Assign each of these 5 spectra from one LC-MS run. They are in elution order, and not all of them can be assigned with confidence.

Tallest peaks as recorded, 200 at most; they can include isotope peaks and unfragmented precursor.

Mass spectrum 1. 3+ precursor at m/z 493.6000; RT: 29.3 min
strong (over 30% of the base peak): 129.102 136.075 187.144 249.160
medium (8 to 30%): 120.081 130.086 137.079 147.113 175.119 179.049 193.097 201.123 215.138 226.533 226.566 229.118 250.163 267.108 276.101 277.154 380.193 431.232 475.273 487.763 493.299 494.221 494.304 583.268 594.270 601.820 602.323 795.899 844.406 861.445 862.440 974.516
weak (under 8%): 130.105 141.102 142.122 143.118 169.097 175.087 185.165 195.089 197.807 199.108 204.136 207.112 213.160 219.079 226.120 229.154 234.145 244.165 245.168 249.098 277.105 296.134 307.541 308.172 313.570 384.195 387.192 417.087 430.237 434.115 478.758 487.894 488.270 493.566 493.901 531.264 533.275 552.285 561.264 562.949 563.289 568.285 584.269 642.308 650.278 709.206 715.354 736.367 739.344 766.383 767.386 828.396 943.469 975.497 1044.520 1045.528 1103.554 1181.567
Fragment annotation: [(147.113, "y1 +K"), (861.445, "y7"), (431.232, "y7 2+"), (974.516, "y8 +I"), (487.763, "y8 2+"), (1103.554, "y9 +E"), (552.285, "y9 2+"), (601.820, "y10 2+ +V"), (277.154, "b2 +YI"), (129.102, "y1-H2O"), (130.086, "y1-NH3"), (844.406, "y7-NH3"), (478.758, "y8-H2O 2+"), (249.160, "a2"), (136.075, "immonium Y"), (130.105, "y1-H2O 13C"), (137.079, "immonium Y 13C"), (250.163, "a2 13C"), (602.323, "y10 2+ 13C")]
Peptide candidates:
- YIVEIQ(deam)GERKDK - about even, 50%

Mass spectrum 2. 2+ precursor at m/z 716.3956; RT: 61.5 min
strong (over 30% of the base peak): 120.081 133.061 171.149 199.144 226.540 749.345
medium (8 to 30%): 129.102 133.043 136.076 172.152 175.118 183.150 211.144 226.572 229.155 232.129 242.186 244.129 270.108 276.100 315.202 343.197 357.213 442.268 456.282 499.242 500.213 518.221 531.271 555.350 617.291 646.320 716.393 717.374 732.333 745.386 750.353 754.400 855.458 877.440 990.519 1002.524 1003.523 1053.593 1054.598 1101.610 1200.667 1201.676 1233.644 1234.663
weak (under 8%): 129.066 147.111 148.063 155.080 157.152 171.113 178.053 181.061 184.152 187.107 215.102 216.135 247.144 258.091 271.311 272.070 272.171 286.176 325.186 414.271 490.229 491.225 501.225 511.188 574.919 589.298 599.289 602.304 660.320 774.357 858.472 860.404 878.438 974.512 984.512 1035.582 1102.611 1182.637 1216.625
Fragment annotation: [(133.061, "y1 +N"), (232.129, "y2 +V"), (749.345, "y7"), (877.440, "y8 +K"), (990.519, "y9 +L"), (1233.644, "y12 +SGV"), (199.144, "b2 +VV"), (286.176, "b3 +S"), (343.197, "b4 +G"), (442.268, "b5 +V"), (555.350, "b6 +L"), (1053.593, "b11"), (1200.667, "b12 +F"), (215.102, "y2-NH3"), (1216.625, "y12-NH3"), (325.186, "b4-H2O"), (1035.582, "b11-H2O"), (171.149, "a2"), (315.202, "a4"), (414.271, "a5"), (716.393, "precursor 2+"), (155.080, "int(PG)"), (187.107, "int(VS)"), (242.186, "int(LK)"), (244.129, "int(VSG)"), (247.144, "int(FV)"), (270.108, "int(PGD)"), (357.213, "int(SGVL)"), (518.221, "int(PGDTF)"), (617.291, "int(PGDTFV)"), (120.081, "immonium F"), (172.152, "a2 13C"), (750.353, "y7 13C"), (878.438, "y8 13C"), (1054.598, "b11 13C"), (1201.676, "b12 13C")]
Peptide candidates:
- VVSGVLKPGDTFVN - almost certain, 99%
Monoisotopic mass: 1430.7769 Da
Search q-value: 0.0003
Taxon: Fervidobacterium changbaicum
Residues whose order the peaks leave open: P8-T11

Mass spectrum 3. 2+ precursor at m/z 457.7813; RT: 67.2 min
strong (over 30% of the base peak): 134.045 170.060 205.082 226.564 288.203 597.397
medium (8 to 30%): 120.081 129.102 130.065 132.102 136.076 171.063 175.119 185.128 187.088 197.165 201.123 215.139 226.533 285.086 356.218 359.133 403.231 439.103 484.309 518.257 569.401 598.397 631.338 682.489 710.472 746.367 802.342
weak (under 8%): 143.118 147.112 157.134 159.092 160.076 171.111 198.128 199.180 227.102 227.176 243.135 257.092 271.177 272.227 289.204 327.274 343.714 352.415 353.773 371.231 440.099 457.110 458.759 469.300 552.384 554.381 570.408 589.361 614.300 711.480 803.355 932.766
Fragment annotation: [(134.045, "y1 +D"), (205.082, "y2 +A"), (371.231, "b3 +KIE"), (484.309, "b4 +L"), (597.397, "b5 +I"), (710.472, "b6 +I"), (569.401, "a5"), (682.489, "a6"), (356.218, "int(IEL)"), (469.300, "int(IELI)"), (570.408, "a5 13C"), (598.397, "b5 13C"), (711.480, "b6 13C")]
Peptide candidates:
- KIELIIAD - almost certain, 98%
Monoisotopic mass: 913.5484 Da
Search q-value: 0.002
Taxon: Fervidobacterium changbaicum
Residues whose order the peaks leave open: K1-E3

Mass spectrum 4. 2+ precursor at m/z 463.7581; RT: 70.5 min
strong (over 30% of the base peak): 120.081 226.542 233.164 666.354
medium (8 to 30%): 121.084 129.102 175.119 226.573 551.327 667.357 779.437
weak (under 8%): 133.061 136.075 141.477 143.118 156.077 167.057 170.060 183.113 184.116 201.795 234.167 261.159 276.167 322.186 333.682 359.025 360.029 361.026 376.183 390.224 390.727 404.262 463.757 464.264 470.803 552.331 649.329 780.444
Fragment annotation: [(175.119, "y1 +R"), (404.262, "y3 +TK"), (551.327, "y4 +F"), (276.167, "y4 2+"), (666.354, "y5 +D"), (333.682, "y5 2+"), (779.437, "y6 +L"), (390.224, "y6 2+"), (261.159, "b2 +FL"), (376.183, "b3 +D"), (649.329, "y5-NH3"), (233.164, "a2"), (463.757, "precursor 2+"), (120.081, "immonium F"), (121.084, "immonium F 13C"), (234.167, "a2 13C"), (390.727, "y6 2+ 13C"), (552.331, "y4 13C"), (667.357, "y5 13C"), (780.444, "y6 13C")]
Peptide candidates:
- FLDFTKR - almost certain, 98%
Monoisotopic mass: 925.5022 Da
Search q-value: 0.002
Taxon: Fervidobacterium changbaicum
Residues whose order the peaks leave open: T5-K6

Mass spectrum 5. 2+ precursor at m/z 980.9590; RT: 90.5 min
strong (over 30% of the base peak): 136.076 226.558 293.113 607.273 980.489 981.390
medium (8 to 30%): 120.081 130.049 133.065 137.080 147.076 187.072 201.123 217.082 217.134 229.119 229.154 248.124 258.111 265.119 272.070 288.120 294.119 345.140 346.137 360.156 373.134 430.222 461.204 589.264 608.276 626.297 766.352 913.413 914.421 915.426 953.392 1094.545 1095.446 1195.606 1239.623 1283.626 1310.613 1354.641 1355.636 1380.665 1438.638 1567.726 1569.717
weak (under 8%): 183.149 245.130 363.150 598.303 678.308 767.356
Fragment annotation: [(147.076, "y1 +Q"), (248.124, "y2 +T"), (363.150, "y3 +D"), (607.273, "y5 +PF"), (678.308, "y6 +A"), (229.119, "b2 +DL"), (626.297, "b5 +PYH"), (1354.641, "b12"), (130.049, "y1-NH3"), (345.140, "y3-H2O"), (589.264, "y5-H2O"), (201.123, "a2"), (360.156, "int(PFD)"), (461.204, "int(PFDT)"), (120.081, "immonium F"), (136.076, "immonium Y"), (137.080, "immonium Y 13C"), (608.276, "y5 13C"), (1355.636, "b12 13C")]
Peptide candidates:
- DLPYHPLSISC(cam)APFDTQ - highly likely, 90%
Monoisotopic mass: 1959.9037 Da
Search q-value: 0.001
Taxon: Fervidobacterium changbaicum
Residues whose order the peaks leave open: D1-L2, P3-H5, P6-C11, P13-F14

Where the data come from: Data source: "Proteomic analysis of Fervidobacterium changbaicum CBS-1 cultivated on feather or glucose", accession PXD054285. Organism(s): Fervidobacterium changbaicum. Comparative shotgun proteomics of the thermophilic bacterium Fervidobacterium changbaicum CBS-1 grown anaerobically on chicken feather or glucose as sole carbon source. Cellular proteome and exoproteome were analysed to find enzymes involved in feather keratin degradation. Sample details: strain: CBS-1; genome: CP026721. Digestion was done with trypsin. Spectrometer: Orbitrap Exploris 480.